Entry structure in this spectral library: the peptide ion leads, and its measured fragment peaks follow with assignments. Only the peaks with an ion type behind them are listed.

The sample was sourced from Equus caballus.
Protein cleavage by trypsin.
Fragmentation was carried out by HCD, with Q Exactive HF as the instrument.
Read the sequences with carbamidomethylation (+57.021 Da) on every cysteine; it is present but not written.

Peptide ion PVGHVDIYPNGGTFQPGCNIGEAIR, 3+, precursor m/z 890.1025
m/z: 1086.535 | I: 100 [y10]; m/z: 881.451 | I: 36 [b8]; m/z: 543.771 | I: 29 [y10²⁺]; m/z: 718.388 | I: 15 [b7]; m/z: 545.304 | I: 13 [y5]; m/z: 1214.597 | I: 11 [y11];
m/z: 989.484 | I: 9 [y9]; m/z: 645.317 | I: 8 [b13-H2O²⁺]; m/z: 605.304 | I: 8 [b6]; m/z: 1197.566 | I: 7 [y11-NH3]; m/z: 1582.768 | I: 7 [b15]; m/z: 409.183 | I: 6 [int GHVD];
m/z: 490.280 | I: 6 [b5]; m/z: 1307.640 | I: 5 [b13]; m/z: 598.796 | I: 5 [y11-H2O²⁺]; m/z: 276.133 | I: 5 [int FQ]; m/z: 772.431 | I: 5 [y7]; m/z: 853.461 | I: 5 [a8];
m/z: 359.241 | I: 5 [y3]; m/z: 1454.707 | I: 5 [b14]; m/z: 1289.625 | I: 5 [b13-H2O]; m/z: 932.463 | I: 4 [y8]; m/z: 1361.664 | I: 4 [y12]; m/z: 894.428 | I: 4 [y17²⁺];
m/z: 391.210 | I: 4 [b4]; m/z: 212.102 | I: 4 [int PN]; m/z: 654.320 | I: 4 [b13²⁺]; m/z: 1206.592 | I: 3 [b12]; m/z: 587.295 | I: 3 [b6-H2O]; m/z: 1092.551 | I: 3 [b10];
m/z: 1069.515 | I: 3 [y10-NH3]; m/z: 575.286 | I: 3 [b11²⁺]; m/z: 603.794 | I: 3 [b12²⁺]; m/z: 658.390 | I: 3 [y6]
P(correct): 99%

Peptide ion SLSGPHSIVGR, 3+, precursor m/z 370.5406
m/z: 173.128 | I: 100 [a2]; m/z: 455.249 | I: 68 [y9²⁺]; m/z: 531.325 | I: 44 [y5]; m/z: 383.221 | I: 22 [y7²⁺]; m/z: 668.384 | I: 20 [y6]; m/z: 334.696 | I: 14 [y6²⁺];
m/z: 201.123 | I: 14 [b2]; m/z: 446.242 | I: 12 [y9-H2O²⁺]; m/z: 411.732 | I: 12 [y8²⁺]; m/z: 338.183 | I: 11 [int HSI]; m/z: 444.293 | I: 11 [y4]; m/z: 175.118 | I: 9 [y1];
m/z: 235.119 | I: 8 [int PH]; m/z: 331.209 | I: 8 [y3]; m/z: 374.217 | I: 7 [y7-H2O²⁺]; m/z: 379.171 | I: 6 [int SGPH]; m/z: 232.140 | I: 5 [y2]; m/z: 325.691 | I: 5 [y6-H2O²⁺];
m/z: 207.124 | I: 4 [int PH-CO]; m/z: 765.439 | I: 4 [y7]; m/z: 513.314 | I: 3 [y5-H2O]
P(correct): 99%